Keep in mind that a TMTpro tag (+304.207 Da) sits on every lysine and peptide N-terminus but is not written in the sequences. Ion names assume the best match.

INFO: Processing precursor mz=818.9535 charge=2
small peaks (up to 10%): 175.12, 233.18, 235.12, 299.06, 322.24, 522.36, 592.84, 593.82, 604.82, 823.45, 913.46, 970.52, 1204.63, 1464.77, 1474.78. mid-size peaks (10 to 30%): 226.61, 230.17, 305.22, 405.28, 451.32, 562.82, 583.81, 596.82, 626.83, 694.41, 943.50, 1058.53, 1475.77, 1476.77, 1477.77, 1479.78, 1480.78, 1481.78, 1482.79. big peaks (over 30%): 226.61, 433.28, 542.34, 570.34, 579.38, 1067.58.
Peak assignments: 451.32 is y1+ +K | 522.36 is y2+ +A | 579.38 is y3+ +G | 694.41 is y4+ +D | 823.45 is y5+ +E | 970.52 is y6+ +F | 1067.58 is y7+ +P | 1204.63 is y8+ +H | 433.28 is b1+ +Q | 570.34 is b2+ +H | 943.50 is b5+ +PFE | 1058.53 is b6+ +D | 593.82 is y8-H2O++ | 405.28 is a1+ | 542.34 is a2+ | 235.12 is int. HP | 305.22 is intact tag
Interpretation: QHPFEDGAK
Probability: 99%
Elemental formula: C61[13C]14H115N15[15N]4O21
Monoisotopic mass: 1635.8866 Da
Bonds covered: 8 of 8
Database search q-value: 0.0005
Protein: Cyclin-G-associated kinase (Gak, Q99KY4)
Protein positions: 260-268
Measured neutral mass: 1635.892 Da
Order not shown by the fragments: none

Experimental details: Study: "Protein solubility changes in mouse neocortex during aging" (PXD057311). The material is from Mus musculus. Enzyme: trypsin. Acquisition details: instrument Orbitrap Exploris 480, fragmentation HCD.